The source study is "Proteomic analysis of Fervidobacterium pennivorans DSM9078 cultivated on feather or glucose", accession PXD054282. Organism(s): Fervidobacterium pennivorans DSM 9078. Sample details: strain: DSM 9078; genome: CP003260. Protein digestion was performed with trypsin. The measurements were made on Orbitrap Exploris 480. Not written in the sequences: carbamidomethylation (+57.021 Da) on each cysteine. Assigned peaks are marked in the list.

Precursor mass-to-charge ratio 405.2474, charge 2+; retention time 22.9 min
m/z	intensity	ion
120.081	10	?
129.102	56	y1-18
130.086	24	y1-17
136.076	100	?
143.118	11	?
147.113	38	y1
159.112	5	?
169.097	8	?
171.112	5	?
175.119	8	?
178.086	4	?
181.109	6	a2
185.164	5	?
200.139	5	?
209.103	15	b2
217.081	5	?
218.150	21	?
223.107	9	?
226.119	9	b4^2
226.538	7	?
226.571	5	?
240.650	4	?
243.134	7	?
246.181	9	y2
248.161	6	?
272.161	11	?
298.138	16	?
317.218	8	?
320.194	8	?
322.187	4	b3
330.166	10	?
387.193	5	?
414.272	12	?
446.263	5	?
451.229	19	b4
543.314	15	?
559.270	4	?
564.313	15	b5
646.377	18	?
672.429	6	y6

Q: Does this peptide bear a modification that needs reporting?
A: No modification to report.

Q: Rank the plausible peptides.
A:
1) HAIELVK (99%)

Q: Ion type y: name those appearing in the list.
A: y1, y2 and y6.

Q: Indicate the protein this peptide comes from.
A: Acetyl-CoA carboxylase, carboxyltransferase component (Subunits alpha and beta) (Ferpe_1626, H9UDU2), residues 235 to 241; number of other genes with the same peptide: 1.